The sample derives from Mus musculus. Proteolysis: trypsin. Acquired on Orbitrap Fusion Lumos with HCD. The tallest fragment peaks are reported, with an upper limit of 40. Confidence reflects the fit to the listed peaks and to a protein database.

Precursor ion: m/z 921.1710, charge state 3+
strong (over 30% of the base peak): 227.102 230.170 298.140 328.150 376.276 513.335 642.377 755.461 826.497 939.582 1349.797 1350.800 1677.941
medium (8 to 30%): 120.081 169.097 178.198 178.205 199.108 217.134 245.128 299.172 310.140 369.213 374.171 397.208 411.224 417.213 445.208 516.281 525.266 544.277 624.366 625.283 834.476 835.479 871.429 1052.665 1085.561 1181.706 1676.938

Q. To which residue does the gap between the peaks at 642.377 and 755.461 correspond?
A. Gap: 113.084 | Match: leucine or isoleucine (L/I) | Residue mass: 113.084

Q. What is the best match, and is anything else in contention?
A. FPEAVQAAGLTPETPAEILALEHK(tmt)
How sure: 99%
Other contenders: none

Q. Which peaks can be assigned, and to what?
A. 298.14 (int(PEA)); 513.34 (y2); 227.10 (int(PE)); 376.28 (y1); 826.50 (y5); 939.58 (y6); 642.38 (y3); 1350.80 (y10 M+1); 1349.80 (y10); 755.46 (y4); 328.15 (int(TPE)); 230.17 (whole tag); 1052.67 (y7); 516.28 (a5); 445.21 (b4); 397.21 (int(PEAV)); 199.11 (int(TP)); 374.17 (b3); 411.22 (int(PAEI)); 310.14 (int(TPE-H2O)); 245.13 (b2); 525.27 (int(PEAVQ)); 1676.94 (y13); 369.21 (int(GLTP)); 169.10 (int(PA)); 299.17 (int(AVQ)); 624.37 (y3-H2O); 417.21 (a4); 120.08 (imm(F)); 871.43 (b9); 544.28 (b5); 625.28 (int(PETPAE)); 1181.71 (y8); 1085.56 (b11); 217.13 (a2)

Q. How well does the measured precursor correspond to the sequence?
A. Computed m/z 921.1706, giving +0.4 ppm error.